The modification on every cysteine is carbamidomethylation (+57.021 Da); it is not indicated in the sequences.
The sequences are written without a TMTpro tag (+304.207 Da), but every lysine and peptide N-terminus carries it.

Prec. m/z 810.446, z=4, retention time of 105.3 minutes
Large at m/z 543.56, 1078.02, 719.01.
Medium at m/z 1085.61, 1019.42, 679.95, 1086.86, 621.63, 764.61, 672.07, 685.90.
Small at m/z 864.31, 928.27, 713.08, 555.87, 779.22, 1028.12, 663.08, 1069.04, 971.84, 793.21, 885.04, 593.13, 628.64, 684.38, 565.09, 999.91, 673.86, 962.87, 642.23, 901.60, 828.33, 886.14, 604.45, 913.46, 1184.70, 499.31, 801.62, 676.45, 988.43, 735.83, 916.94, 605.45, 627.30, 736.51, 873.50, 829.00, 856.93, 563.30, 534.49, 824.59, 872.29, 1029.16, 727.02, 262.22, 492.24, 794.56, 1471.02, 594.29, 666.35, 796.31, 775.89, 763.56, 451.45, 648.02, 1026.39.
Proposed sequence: EVAPQVSLLTQGGAAQSLVPPGASLATESR - confident, 99%
Chemical formula: C134[13C]7H237N37[15N]2O47 | Theoretical neutral mass: 3237.7530 Da | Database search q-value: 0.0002 | From protein: A-kinase anchor protein 13 (AKAP13, Q12802) | Taxon: Homo sapiens | Precursor neutral mass: 3237.755 Da | Stretches of unproven order: E1-A3, P4-L9, G13-A15, Q16-S17, P20-R30
Annotation:
ion	m/z
y11²⁺	543.56
b19²⁺	1078.02
y11	1085.61
b18-H2O²⁺	1019.42
b9²⁺	621.63
b12²⁺	764.61
b10²⁺	672.07
b15²⁺	864.31
b18²⁺	1028.12
b17²⁺	971.84
y19²⁺	885.04
y21²⁺	999.91
b3	604.45
y12	1184.70

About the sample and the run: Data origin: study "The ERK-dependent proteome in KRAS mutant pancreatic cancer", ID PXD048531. The sample derives from Homo sapiens. Sample details: material: cultured cells; health: pancreatic ductal adenocarcinoma (KRAS mutant); extract: total peptides (global proteome); multiplexed conditions: SCH772984 1 uM vs vehicle (DMSO), 1 h and 24 h; fraction: 8. Digestion protease: trypsin. Spectra were acquired by CID fragmentation; the instrument was Orbitrap Fusion Lumos. The fragment scans are low resolution (about ±0.5 m/z).